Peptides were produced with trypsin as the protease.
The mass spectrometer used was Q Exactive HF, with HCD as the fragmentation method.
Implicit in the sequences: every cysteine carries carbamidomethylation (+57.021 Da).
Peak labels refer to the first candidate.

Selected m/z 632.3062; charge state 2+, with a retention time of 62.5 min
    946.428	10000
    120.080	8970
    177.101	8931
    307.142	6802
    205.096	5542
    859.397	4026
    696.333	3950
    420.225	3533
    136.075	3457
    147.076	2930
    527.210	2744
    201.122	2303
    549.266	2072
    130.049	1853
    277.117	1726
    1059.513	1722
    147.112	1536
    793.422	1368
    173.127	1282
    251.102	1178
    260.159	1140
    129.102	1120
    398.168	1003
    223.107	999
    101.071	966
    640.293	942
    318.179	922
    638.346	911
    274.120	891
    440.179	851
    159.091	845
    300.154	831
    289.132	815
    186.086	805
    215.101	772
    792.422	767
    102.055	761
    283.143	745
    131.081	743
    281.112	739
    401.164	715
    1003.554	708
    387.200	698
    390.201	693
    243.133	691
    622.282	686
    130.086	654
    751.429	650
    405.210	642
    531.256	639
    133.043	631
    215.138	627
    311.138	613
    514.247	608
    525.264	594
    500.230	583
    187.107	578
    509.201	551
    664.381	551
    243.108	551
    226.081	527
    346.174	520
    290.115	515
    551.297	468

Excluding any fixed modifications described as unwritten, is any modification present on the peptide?
Negative.

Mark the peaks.
147.112: y1 +K
307.142: y2 +C
420.225: y3 +I
549.266: y4 +E
696.333: y5 +F
859.397: y6 +Y
946.428: y7 +S
1059.513: y8 +I
205.096: b2 +GF
318.179: b3 +I
405.210: b4 +S
129.102: y1-H2O
130.086: y1-NH3
289.132: y2-H2O
290.115: y2-NH3
531.256: y4-H2O
387.200: b4-H2O
177.101: a2
173.127: internal-IS-CO
201.122: internal-IS
215.138: internal-EI-CO
223.107: internal-SY-CO
243.133: internal-EI
251.102: internal-SY
274.120: internal-IC
277.117: internal-FE
283.143: internal-YF-CO
311.138: internal-YF
390.201: internal-FEI
398.168: internal-SYF
440.179: internal-YFE
527.210: internal-SYFE
102.055: immonium E
120.080: immonium F
133.043: immonium C(cam)
136.075: immonium Y

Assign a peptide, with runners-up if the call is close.
GFISYFEICK
Est. probability: 0.99